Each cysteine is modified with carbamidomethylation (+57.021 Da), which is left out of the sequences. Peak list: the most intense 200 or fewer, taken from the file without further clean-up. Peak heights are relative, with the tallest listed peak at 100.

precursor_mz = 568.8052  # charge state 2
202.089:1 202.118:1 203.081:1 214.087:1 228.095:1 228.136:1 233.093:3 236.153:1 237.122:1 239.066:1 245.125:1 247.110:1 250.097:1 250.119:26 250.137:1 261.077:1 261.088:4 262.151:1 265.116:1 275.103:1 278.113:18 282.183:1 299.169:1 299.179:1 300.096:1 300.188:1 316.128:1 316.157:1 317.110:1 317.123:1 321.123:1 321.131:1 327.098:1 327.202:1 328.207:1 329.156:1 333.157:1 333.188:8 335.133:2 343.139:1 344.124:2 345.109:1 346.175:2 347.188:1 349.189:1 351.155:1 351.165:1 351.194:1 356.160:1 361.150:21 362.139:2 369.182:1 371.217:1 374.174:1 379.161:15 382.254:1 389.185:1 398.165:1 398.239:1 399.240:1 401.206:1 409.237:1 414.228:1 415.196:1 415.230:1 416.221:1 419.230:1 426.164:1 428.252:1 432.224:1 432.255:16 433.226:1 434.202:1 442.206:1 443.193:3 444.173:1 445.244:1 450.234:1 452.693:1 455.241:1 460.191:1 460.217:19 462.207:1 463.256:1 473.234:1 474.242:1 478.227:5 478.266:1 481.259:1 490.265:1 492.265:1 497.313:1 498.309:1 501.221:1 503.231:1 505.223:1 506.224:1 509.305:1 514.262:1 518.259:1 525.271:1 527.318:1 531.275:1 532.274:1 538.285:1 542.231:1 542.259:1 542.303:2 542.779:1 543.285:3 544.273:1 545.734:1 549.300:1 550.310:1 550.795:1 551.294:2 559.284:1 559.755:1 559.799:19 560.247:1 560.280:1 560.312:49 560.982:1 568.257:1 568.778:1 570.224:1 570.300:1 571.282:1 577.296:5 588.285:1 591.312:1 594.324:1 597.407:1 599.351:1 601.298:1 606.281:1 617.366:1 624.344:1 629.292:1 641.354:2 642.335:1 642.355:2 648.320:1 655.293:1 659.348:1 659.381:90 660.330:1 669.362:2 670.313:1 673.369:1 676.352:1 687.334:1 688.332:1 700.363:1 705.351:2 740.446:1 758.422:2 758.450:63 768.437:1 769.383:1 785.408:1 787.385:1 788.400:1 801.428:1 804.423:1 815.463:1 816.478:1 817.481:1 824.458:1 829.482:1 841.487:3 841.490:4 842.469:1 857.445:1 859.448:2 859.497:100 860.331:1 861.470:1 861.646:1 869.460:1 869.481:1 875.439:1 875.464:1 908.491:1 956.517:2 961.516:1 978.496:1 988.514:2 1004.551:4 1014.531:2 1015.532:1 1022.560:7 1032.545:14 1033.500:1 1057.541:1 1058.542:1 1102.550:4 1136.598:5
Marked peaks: 859.497 [y8], 659.381 [y6], 758.450 [y7], 560.312 [y5], 250.119 [a2], 361.150 [b3-H2O], 460.217 [b4-H2O], 559.799 [prec-H2O++], 278.113 [b2], 432.255 [y4], 379.161 [b3], 333.188 [y3], 1022.560 [y9], 1136.598 [prec], 478.227 [b4], 577.296 [b5], 261.088 [b2-NH3], 1004.551 [y9-H2O], 841.490 [y8-H2O], 543.285 [y5-NH3], 705.351 [b6], 542.303 [y5-H2O], 265.116 [internal YT], 804.423 [b7], 262.151 [y2], 559.284 [b5-H2O], 842.469 [y8-NH3], 463.256 [internal YTVV], 450.234 [a4], 428.252 [internal TVVQ], 327.202 [internal VVQ], 245.125 [y2-NH3], 237.122 [internal YT-CO], 549.300 [a5], 351.165 [a3], 228.136 [internal VQ], 875.464 [b8], 299.169 [internal QVA], 316.157 [y3-NH3], 300.188 [internal TVV], 328.207 [internal VVQ iso1], 282.183 [internal TVV-H2O], 740.446 [y7-H2O], 398.239 [internal VQVA], 857.445 [b8-H2O], 371.217 [y7-NH3++]
Candidate peptides: {"NYTVVQVASR": "very high"}
Modified residues: none | Elemental formula: C49H81N15O16 | Bonds covered: 8 of 9 | From protein: 17 kDa surface antigen (Amuc_1310, B2URP9) | Position in protein: 126-135 | Species: Akkermansia muciniphila | Observed mass: 1135.596 Da

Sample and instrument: Species: Akkermansia muciniphila ATCC BAA-835. Experimental condition: strain: ATCC BAA-835; treatment: monoculture; medium: BHI base medium; material: cell pellet; time: 24 h. Protein digestion was performed with trypsin. Run on timsTOF Pro.